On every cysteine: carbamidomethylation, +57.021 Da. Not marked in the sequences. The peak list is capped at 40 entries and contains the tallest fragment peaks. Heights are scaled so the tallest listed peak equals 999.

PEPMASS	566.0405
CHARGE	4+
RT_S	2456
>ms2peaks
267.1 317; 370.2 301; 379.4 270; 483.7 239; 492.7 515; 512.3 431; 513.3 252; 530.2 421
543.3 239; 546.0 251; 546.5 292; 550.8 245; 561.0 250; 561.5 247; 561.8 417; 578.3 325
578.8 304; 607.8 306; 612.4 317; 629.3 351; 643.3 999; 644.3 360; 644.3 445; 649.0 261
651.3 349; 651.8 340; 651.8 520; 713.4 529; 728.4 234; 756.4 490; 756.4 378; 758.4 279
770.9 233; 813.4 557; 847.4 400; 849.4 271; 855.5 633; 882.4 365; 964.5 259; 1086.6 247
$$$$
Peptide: NGRLAMIGM[Oxidation]FGLEVQSHVTGK - probable, 90%
Molecular formula: C97H161N29O29S2 | Monoisotopic mass: 2260.1456 Da | Bonds covered: 8 of 20 | Measured neutral mass: 2260.133 Da
Ions assigned: 855.5 [y8], 492.7 [y9 2+], 578.3 [y11 2+], 651.8 [y12 2+], 607.8 [y17 3+], 512.3 [b5], 643.3 [b6], 813.4 [b8], 728.4 [a7], 483.7 [y13 3+ or y9-H2O 2+], 756.4 [y7 or b7], 561.8 [prec-H2O 4+], 644.3 [b6 13C]

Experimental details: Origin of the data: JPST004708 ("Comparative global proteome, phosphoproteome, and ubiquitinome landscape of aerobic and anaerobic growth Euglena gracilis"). Sample from Euglena gracilis. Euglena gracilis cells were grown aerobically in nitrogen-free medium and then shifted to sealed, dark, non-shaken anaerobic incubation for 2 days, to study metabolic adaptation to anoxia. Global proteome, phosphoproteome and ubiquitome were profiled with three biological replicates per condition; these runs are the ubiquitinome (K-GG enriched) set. Recorded for this sample: strain: NIES-48; material: cells; treatment: aerobic; medium: nitrogen-free modified Cramer-Myers medium pH 3.5; extract: K-epsilon-GG ubiquitin remnant peptide enrichment; method: timsTOF HT, 60 min gradient, DDA. Protein digestion was performed with trypsin. MS2 resolution: low (0.5 m/z tolerance).